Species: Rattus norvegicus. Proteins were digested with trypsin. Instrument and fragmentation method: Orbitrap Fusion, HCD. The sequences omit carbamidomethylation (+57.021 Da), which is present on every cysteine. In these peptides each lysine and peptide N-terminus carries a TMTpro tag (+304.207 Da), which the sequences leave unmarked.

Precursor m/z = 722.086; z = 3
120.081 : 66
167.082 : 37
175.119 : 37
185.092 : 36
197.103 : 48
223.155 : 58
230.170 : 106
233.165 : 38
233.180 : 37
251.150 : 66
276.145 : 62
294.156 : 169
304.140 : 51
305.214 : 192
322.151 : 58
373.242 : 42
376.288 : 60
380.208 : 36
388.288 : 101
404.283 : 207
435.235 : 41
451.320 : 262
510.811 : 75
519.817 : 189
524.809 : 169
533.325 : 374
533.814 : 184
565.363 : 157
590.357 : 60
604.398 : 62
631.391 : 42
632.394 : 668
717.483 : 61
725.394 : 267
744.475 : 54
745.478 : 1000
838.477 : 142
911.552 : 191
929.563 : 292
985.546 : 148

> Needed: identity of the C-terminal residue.
Lysine (K)

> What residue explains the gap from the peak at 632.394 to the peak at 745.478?
Observed 113.084, residue mass 113.084, matched to leucine or isoleucine (L/I).

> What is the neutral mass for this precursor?
That works out to 2163.236 Da: (m/z − 1.00728) × 3.

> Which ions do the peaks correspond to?
| m/z | ion |
|---|---|
| 451.32 | y1 |
| 565.36 | y2 |
| 725.39 | y3 |
| 838.48 | y4 |
| 985.55 | y5 |
| 404.28 | b1 |
| 533.33 | b2 |
| 632.39 | b3 |
| 745.48 | b4 |
| 929.56 | b6 |
| 533.81 | b7++ |
| 590.36 | b8++ |
| 911.55 | b6-H2O |
| 524.81 | b7-H2O++ |
| 376.29 | a1 |
| 604.40 | a3 |
| 717.48 | a4 |
| 167.08 | int. PS-H2O |
| 185.09 | int. PS |
| 223.16 | int. HL-CO |
| 251.15 | int. HL |
| 304.14 | int. PSH-H2O |
| 322.15 | int. PSH |
| 435.24 | int. LPSH |
| 120.08 | immonium F |
| 305.21 | tag ion |

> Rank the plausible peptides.
VEVLPSHLFLCNK
Estimated confidence: 0.99

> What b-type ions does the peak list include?
b1, b2, b3, b4, b6, b7 and b8.

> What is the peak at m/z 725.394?
m/z 725.394 is labelled y3, which refers to the last 3 residues (CNK), charge 1+.

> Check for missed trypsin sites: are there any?
Zero.